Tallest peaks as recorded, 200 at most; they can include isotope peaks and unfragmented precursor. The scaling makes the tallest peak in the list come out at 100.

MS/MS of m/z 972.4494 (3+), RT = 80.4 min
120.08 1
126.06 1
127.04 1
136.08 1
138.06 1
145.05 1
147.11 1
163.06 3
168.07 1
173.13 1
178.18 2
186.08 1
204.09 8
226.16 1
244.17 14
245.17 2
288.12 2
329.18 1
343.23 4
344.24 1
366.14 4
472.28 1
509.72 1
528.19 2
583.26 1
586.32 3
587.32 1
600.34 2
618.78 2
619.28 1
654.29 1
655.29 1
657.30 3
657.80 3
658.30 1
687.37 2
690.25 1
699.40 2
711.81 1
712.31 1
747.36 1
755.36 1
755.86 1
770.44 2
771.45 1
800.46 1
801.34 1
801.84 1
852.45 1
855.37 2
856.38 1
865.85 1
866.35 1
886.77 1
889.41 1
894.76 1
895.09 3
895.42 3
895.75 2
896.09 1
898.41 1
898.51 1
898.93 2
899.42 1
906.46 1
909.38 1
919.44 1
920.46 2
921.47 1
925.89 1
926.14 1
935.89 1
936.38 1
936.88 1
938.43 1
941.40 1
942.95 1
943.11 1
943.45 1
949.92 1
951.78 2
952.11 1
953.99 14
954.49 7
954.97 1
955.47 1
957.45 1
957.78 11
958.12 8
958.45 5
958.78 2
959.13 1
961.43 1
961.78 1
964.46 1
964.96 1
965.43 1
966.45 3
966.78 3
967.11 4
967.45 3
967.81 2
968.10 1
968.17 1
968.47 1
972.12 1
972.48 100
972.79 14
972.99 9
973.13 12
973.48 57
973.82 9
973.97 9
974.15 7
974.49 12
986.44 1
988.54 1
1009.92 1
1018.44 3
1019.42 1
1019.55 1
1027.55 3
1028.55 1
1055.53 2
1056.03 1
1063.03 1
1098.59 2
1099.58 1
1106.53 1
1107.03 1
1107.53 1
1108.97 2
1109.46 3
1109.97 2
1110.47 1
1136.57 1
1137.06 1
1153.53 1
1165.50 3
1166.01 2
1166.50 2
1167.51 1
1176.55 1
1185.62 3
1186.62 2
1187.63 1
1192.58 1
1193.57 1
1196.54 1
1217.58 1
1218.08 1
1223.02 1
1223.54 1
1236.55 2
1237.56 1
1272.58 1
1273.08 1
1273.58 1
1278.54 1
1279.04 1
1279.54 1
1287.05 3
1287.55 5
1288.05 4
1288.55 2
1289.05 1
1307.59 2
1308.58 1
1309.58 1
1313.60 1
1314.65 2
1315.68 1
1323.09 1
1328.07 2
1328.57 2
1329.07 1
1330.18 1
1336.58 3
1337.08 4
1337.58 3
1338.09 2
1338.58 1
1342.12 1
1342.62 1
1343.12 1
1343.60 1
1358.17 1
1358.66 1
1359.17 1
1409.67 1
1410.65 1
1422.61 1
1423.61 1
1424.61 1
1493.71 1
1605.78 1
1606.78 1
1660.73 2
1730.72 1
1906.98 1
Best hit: no peptide assigned

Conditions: The digestion used trypsin. Acquisition details: instrument Orbitrap Fusion Lumos, fragmentation HCD.